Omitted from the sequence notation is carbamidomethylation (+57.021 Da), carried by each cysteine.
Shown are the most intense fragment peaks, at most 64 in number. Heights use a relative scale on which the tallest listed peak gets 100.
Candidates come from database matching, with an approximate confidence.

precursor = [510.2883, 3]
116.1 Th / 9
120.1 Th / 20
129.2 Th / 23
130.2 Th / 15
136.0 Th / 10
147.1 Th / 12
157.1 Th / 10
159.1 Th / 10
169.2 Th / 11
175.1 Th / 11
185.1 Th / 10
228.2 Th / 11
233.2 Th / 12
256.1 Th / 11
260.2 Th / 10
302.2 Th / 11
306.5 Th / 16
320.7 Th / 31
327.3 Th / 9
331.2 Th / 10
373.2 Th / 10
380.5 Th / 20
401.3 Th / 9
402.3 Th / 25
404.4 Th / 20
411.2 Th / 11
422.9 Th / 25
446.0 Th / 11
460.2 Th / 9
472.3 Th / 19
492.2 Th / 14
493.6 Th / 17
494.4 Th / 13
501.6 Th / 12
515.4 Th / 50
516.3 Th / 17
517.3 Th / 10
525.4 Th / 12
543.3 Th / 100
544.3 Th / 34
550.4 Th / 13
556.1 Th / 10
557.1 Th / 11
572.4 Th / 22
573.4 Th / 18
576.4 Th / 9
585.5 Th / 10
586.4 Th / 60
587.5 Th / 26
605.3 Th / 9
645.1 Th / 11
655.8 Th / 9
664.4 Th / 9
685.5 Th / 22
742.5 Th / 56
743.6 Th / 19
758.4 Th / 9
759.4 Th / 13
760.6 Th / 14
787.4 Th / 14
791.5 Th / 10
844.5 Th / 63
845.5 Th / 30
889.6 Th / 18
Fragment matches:
ion	m/z
F immonium	120.1
y1-H2O	129.2
y1	147.1
y2	260.2
b6++	320.7
y3	331.2
a3	373.2
b3	401.3
y4	402.3
b8++	422.9
b4 or b9++	472.3
y5	515.4
y5 isotope	516.3
b5	543.3
b5 isotope	544.3
y6	586.4
y6 isotope	587.5
y7	685.5
y8	742.5
y8 isotope	743.6
b7	787.4
b8	844.5
b8 isotope	845.5
y9	889.6
ID: ERDAAPFGVAIAALK - 99%
Modified residues: none
Precursor error: +1.4 ppm
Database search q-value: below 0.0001
Protein match: Uncharacterized protein (TGME49_272155, S8GJ81)
Measured neutral mass: 1527.843 Da
Order taken from the database: E1-D3

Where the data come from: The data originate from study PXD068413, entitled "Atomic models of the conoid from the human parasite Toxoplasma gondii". The sample under study is from Toxoplasma gondii. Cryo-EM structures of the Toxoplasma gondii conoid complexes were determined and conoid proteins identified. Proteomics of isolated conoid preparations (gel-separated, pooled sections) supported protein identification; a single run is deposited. The protein sample was treated with trypsin for digestion. Acquired on Orbitrap Eclipse. The fragment scans are low resolution (about ±0.5 m/z).